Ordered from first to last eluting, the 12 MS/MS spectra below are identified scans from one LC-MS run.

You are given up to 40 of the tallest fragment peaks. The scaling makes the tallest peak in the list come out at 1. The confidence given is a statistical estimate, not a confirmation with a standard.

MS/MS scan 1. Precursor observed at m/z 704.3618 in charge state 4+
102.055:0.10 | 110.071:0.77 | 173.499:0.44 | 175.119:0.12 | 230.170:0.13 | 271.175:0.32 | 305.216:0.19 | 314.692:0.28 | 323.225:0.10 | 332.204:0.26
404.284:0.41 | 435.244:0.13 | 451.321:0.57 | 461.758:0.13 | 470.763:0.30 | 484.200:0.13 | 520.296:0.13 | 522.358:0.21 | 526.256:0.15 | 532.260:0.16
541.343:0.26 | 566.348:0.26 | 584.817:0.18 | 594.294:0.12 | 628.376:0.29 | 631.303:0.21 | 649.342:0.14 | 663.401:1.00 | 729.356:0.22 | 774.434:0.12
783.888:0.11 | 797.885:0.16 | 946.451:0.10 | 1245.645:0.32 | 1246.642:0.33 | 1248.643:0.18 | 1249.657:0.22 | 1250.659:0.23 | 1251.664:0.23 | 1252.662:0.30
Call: (tmtpro)-VHSPSGAVEEC(cam)HVSELEPDK(tmtpro)
Estimated confidence: almost certain, 99%
Explained intensity: 67%; Bonds covered: 14 of 19
Labelled peaks: immonium E 102.055, immonium H 110.071, b2²⁺ 271.175, intact tag 305.216, b3²⁺ 314.692, y3²⁺ 332.204, b1 404.284, b6²⁺ 435.244, y1 451.321, b7-H2O²⁺ 461.758, b7²⁺ 470.763, internal C(cam)HVS 484.200, b8²⁺ 520.296, b12³⁺ 532.260, b2 541.343, y2 566.348, b9²⁺ 584.817, b14³⁺ 594.294, b3 628.376, b10²⁺ 649.342, y3 663.401, b11²⁺ 729.356, y4-H2O 774.434, b12²⁺ 797.885, b15-H2O²⁺ 946.451

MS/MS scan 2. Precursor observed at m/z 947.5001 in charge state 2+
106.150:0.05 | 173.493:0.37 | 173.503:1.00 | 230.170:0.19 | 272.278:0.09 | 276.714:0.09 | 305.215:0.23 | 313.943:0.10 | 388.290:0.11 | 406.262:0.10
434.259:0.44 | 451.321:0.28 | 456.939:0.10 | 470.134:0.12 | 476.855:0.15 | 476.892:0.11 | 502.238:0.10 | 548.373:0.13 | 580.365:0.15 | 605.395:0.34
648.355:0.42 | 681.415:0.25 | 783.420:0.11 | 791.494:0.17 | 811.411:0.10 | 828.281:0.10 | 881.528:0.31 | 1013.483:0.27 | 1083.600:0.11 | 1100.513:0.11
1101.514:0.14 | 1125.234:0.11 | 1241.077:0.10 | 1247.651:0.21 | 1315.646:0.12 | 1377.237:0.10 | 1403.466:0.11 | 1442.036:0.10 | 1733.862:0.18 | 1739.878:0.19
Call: (tmtpro)-EVDYSDSLTEK(tmtpro)
Estimated confidence: almost certain, 99%
Explained intensity: 40%; Bonds covered: 8 of 10
Labelled peaks: intact tag 305.215, a1 406.262, b1 434.259, y1 451.321, y2 580.365, b3 648.355, y3 681.415, a4 783.420, b4 811.411, y5 881.528, b6 1013.483, y7 1083.600, b7 1100.513, b7 isotope 1101.514

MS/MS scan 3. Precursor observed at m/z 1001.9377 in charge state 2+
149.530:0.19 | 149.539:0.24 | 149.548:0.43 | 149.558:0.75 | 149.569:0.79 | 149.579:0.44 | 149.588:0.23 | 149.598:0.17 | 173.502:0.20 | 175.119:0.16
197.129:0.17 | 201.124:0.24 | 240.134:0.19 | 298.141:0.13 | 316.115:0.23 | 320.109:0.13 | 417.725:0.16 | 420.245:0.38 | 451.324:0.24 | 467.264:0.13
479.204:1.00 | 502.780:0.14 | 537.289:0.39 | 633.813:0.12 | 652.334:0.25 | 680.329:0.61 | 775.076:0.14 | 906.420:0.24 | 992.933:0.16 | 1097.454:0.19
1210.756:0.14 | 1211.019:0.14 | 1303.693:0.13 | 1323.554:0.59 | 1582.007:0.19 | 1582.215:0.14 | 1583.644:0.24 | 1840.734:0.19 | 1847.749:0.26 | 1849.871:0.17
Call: (tmtpro)-DMEPEMVC(cam)IDSC(cam)GR
Estimated confidence: highly likely, 90%
Explained intensity: 35%; Bonds covered: 5 of 13
Labelled peaks: y1 175.119, b1 420.245, y4 479.204, a3 652.334, b3 680.329, b5 906.420, precursor-H2O²⁺ 992.933, y9 1097.454, y11 1323.554, y13 1583.644

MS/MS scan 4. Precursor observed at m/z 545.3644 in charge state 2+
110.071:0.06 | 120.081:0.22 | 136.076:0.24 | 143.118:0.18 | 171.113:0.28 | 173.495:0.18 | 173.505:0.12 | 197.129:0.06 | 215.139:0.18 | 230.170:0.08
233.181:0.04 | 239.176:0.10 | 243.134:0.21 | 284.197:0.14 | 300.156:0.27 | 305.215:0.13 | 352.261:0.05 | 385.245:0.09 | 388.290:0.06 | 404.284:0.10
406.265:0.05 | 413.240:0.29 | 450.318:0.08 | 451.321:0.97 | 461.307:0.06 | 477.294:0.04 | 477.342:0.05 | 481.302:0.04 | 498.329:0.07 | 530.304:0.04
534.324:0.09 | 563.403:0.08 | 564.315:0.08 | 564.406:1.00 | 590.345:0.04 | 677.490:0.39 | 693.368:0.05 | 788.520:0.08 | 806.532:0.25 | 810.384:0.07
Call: (ac)-TVLGILK(tmtpro)
Estimated confidence: highly likely, 95%
Competing matches: (ac)-TVGLILK(tmtpro) - less likely, 5%
Two adjacent residues could be the other way round.
Explained intensity: 58%; Bonds covered: 4 of 6
Labelled peaks (first sequence): internal LG-CO 143.118, internal LG 171.113, a2 215.139, b2 243.134, internal LGI 284.197, intact tag 305.215, a4 385.245, b4 413.240, y1 451.321, y2 564.406, y3 677.490

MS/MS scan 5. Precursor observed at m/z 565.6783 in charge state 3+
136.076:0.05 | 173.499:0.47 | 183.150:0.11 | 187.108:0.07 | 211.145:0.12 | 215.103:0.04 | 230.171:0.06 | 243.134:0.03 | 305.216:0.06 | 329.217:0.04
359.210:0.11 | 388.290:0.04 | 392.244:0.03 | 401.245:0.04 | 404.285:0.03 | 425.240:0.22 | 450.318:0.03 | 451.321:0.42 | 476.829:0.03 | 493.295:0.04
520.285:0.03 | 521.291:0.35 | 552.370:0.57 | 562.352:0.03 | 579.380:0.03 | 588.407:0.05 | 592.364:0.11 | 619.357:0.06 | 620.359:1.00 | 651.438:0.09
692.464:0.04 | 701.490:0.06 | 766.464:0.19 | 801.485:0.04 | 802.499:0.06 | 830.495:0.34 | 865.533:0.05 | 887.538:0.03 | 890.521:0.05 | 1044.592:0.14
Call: (tmtpro)-SEVPLVDVTK(tmtpro)
Estimated confidence: almost certain, 99%
Explained intensity: 75%; Bonds covered: 8 of 9
Labelled peaks: internal PL-CO 183.150, internal VD-CO 187.108, internal PL 211.145, internal VD 215.103, intact tag 305.216, b1 392.244, internal PLVD 425.240, y1 451.321, a2 493.295, b2 521.291, y2 552.370, a3 592.364, b3 620.359, y3 651.438, y4 766.464, a5 802.499, b5 830.495, y5 865.533, b7 1044.592

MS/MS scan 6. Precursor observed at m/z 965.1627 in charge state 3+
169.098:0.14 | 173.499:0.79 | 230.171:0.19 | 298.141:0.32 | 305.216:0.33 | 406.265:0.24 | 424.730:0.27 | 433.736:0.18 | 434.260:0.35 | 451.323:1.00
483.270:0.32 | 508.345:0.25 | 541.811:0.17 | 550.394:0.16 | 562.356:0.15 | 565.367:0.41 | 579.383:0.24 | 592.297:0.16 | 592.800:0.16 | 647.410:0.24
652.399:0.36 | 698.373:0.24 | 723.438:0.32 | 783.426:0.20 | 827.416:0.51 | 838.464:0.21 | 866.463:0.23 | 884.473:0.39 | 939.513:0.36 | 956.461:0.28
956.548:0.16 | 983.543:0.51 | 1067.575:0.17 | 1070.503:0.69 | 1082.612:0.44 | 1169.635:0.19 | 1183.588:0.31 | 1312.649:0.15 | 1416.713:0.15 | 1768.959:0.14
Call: (tmtpro)-EFTTTVVSC(cam)SPAELQTDASGGK(tmtpro)
Estimated confidence: almost certain, 99%
Explained intensity: 54%; Bonds covered: 15 of 21
Labelled peaks: internal PA 169.098, internal PAE 298.141, intact tag 305.216, a1 406.265, b1 434.260, y1 451.323, y2 508.345, y3 565.367, y4 652.399, y5 723.438, b4 783.426, y6 838.464, b5-H2O 866.463, b5 884.473, y7 939.513, b6 983.543, y8 1067.575, b7 1082.612, b8 1169.635, b10 1416.713
Looks chimeric with: (tmtpro)-EYTEENIQLVADGC(cam)C(cam)NLQK(tmtpro) (3+, m/z 964.82): y2 579.383, b3 698.373, b4 827.416, b5 956.461, b6 1070.503, b7 1183.588

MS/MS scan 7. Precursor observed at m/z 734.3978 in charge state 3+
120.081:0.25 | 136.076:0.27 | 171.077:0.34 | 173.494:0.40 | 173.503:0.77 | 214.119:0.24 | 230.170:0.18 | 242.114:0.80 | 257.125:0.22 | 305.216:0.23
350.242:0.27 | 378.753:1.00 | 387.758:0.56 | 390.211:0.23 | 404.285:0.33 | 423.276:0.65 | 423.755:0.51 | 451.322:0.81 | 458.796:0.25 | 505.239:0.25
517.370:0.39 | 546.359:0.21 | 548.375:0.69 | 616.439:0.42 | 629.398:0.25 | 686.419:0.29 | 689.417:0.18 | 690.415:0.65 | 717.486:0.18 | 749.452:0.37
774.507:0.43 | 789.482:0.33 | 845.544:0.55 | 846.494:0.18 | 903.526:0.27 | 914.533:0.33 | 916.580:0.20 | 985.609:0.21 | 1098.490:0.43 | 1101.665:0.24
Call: (ac)-AGAAPTTAFGQAVIGPPGSGK(tmtpro)
Estimated confidence: highly likely, 90%
Explained intensity: 26%; Bonds covered: 6 of 20
Labelled peaks: immonium F 120.081, b2 171.077, a3 214.119, b3 242.114, internal GQA 257.125, intact tag 305.216, y6²⁺ 423.755, y1 451.322, y5 749.452, y7 903.526

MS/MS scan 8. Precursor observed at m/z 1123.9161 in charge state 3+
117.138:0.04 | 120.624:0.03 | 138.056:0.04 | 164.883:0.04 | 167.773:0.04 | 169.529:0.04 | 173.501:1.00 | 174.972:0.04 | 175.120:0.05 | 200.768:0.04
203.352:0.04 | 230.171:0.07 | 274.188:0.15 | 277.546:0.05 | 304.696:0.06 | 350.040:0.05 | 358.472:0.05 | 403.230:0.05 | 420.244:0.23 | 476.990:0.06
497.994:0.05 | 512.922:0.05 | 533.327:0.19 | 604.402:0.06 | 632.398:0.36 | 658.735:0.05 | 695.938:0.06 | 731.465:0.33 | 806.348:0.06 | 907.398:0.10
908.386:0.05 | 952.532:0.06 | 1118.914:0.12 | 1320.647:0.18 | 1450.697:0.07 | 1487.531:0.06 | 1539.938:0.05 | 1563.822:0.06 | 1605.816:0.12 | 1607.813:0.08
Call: (tmtpro)-DLVVPEK(tmtpro)WEESGPQFITNC(cam)EEVR
Estimated confidence: highly likely, 90%
Explained intensity: 38%; Bonds covered: 9 of 22
Labelled peaks: y1 175.120, y2 274.188, y3 403.230, b1 420.244, b2 533.327, a3 604.402, b3 632.398, b4 731.465, y6 806.348, y7 907.398, b11-NH3²⁺ 952.532

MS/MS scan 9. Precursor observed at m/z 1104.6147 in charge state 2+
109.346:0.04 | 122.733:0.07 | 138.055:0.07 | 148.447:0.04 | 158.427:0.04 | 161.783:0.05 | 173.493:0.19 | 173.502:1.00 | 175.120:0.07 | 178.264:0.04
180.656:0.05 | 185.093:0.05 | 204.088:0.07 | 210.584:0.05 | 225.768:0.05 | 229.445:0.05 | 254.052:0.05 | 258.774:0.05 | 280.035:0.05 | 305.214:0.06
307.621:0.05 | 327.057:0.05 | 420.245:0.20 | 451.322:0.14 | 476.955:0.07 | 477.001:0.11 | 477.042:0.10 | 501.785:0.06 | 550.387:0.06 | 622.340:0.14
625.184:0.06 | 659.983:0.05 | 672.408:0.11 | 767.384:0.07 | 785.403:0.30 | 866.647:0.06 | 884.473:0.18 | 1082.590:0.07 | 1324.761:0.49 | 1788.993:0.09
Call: (tmtpro)-DTTYVPNLLSQPSSLIR
Estimated confidence: highly likely, 90%
Explained intensity: 36%; Bonds covered: 6 of 16
Labelled peaks: y1 175.120, intact tag 305.214, b1 420.245, b3 622.340, y6 672.408, b4 785.403, b5 884.473, y12 1324.761, y16 1788.993

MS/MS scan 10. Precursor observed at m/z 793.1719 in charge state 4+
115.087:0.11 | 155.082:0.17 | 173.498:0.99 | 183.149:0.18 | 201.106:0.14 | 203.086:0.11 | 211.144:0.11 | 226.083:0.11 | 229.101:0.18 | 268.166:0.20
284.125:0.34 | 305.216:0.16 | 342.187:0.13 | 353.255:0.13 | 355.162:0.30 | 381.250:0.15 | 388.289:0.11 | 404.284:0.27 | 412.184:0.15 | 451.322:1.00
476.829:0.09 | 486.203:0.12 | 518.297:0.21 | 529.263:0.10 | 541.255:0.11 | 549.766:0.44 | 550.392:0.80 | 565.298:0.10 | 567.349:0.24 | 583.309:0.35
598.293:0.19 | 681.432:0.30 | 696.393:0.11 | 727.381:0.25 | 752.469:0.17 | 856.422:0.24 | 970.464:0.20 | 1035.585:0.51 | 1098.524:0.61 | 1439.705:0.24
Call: (tmtpro)-VYC(cam)ENQPMLPIGLSDIPGEAMVK(tmtpro)
Estimated confidence: almost certain, 99%
Explained intensity: 74%; Bonds covered: 12 of 22
Labelled peaks: internal PG 155.082, internal LP-CO 183.149, internal PM-CO 201.106, internal AM 203.086, internal LP 211.144, internal PM 229.101, internal PIG 268.166, internal PGE 284.125, intact tag 305.216, internal PML 342.187, internal PGEA 355.162, internal LPIG 381.250, b1 404.284, y1 451.322, internal PGEAM 486.203, y7²⁺ 518.297, y2 550.392, b2 567.349, internal PIGLSD 583.309, y3 681.432, b3 727.381, y4 752.469, b4 856.422, b5 970.464, y7 1035.585, b6 1098.524, b9 1439.705

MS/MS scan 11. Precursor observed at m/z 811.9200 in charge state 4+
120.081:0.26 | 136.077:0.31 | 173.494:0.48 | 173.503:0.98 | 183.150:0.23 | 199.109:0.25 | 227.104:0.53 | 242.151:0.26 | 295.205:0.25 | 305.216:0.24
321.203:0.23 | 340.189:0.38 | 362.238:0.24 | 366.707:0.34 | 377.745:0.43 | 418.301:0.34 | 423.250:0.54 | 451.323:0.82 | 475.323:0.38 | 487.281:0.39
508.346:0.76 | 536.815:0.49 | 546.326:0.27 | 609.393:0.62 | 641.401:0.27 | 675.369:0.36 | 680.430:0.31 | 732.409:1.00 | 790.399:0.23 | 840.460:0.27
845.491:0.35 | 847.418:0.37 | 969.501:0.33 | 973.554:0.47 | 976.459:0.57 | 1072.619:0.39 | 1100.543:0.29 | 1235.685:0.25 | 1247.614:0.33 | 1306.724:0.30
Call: (tmtpro)-LGPC(cam)LQVYAPEVSPESIMEC(cam)ATGK(tmtpro)
Estimated confidence: almost certain, 99%
Explained intensity: 53%; Bonds covered: 15 of 23
Labelled peaks: immonium Y 136.077, internal PE-CO 199.109, internal PE 227.104, internal LQ 242.151, intact tag 305.216, b1 418.301, y1 451.323, b2 475.323, y2 508.346, y3 609.393, y4 680.430, b4 732.409, y5 840.460, b5 845.491, y6 969.501, b6 973.554, b7 1072.619, y7 1100.543, b8 1235.685, b9 1306.724

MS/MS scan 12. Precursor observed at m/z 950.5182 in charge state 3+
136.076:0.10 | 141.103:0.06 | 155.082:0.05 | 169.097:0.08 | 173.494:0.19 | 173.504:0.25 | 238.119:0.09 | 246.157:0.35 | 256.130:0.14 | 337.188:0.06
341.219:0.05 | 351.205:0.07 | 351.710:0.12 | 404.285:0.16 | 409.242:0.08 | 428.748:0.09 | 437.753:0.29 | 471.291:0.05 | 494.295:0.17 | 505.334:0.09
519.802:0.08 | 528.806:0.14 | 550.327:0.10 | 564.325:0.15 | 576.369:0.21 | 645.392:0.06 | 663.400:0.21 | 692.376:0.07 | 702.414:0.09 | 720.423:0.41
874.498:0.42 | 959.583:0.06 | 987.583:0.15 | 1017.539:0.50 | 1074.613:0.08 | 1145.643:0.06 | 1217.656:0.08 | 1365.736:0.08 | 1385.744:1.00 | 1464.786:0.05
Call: (tmtpro)-VTASGPGLSAYGVPASLPVEFAIDAR
Estimated confidence: almost certain, 99%
Explained intensity: 70%; Bonds covered: 15 of 25
Labelled peaks: immonium Y 136.076, internal PA-CO 141.103, internal GP 155.082, internal PA 169.097, internal PAS-H2O 238.119, y2 246.157, internal PAS 256.130, b1 404.285, b2 505.334, b3 576.369, b4-H2O 645.392, b4 663.400, y6 692.376, b5-H2O 702.414, b5 720.423, b7 874.498, a8 959.583, b8 987.583, y9 1017.539, b9 1074.613, b10 1145.643, y11 1217.656, b12 1365.736, y13 1385.744

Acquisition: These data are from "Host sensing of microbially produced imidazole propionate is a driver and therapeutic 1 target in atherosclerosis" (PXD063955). The sample was prepared from Mus musculus. The enzyme used for digestion was trypsin. These are HCD spectra acquired on Orbitrap Fusion.